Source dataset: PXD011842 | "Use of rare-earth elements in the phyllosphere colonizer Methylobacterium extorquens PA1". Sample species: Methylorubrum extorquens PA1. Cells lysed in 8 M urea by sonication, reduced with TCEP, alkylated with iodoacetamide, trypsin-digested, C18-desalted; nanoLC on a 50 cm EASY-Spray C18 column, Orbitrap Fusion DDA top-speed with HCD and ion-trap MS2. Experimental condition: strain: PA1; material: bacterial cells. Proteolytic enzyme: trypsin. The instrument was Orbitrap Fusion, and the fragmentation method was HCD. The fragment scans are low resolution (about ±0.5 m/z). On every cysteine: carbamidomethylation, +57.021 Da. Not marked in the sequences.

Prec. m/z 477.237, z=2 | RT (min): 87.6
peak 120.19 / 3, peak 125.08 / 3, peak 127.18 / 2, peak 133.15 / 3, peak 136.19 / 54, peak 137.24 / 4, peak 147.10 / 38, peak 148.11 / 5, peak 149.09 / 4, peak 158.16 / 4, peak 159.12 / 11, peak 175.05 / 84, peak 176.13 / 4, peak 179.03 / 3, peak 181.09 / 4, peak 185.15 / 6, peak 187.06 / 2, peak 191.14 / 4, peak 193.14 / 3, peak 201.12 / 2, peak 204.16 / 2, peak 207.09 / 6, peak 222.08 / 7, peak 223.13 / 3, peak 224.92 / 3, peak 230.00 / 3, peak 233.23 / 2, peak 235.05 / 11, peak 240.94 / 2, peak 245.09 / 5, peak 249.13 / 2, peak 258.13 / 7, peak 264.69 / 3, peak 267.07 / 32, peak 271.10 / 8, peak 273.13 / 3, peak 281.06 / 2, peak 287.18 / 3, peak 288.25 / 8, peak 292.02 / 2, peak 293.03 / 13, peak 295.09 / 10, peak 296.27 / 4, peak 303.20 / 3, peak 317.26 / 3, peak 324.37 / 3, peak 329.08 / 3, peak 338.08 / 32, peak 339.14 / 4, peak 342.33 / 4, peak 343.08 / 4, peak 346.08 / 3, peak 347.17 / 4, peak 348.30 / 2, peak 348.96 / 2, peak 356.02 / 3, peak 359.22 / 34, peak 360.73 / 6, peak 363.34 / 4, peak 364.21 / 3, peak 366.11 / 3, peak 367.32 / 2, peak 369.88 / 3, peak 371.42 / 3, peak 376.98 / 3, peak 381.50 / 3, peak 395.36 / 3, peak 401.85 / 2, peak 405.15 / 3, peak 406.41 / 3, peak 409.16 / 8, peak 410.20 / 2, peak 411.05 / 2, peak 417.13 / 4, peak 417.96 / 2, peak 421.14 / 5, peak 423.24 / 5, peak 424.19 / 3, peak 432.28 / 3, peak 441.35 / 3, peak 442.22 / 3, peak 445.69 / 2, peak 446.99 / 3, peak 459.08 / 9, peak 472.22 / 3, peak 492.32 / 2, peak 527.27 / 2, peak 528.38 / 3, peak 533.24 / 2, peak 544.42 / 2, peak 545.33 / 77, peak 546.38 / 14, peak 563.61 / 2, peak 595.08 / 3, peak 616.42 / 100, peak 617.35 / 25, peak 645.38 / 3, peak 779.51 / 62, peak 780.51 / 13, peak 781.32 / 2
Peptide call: [Carbamyl]-MYAWAIR
Assignment confidence: fairly confident, 90%
Modified residues: carbamylation on the N-terminus | Intensity explained: 64% | Cleavages seen: 5 of 6 | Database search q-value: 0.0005 | From protein: Alcohol dehydrogenase (adhA, Q49134) | Location: 35-41 | Taxon: Methylorubrum extorquens | Precursor neutral mass: 952.459 Da | Stretches of unproven order: I6-R7
Interpreted peaks:
288.25  y2
359.22  y3
545.33  y4
616.42  y5
779.51  y6
338.08  b2
409.16  b3
271.10  y2-NH3
147.10  a1
175.05  b1 or y1
136.19  Y immonium
159.12  W immonium
410.20  b3+i
546.38  y4+i
617.35  y5+i
780.51  y6+i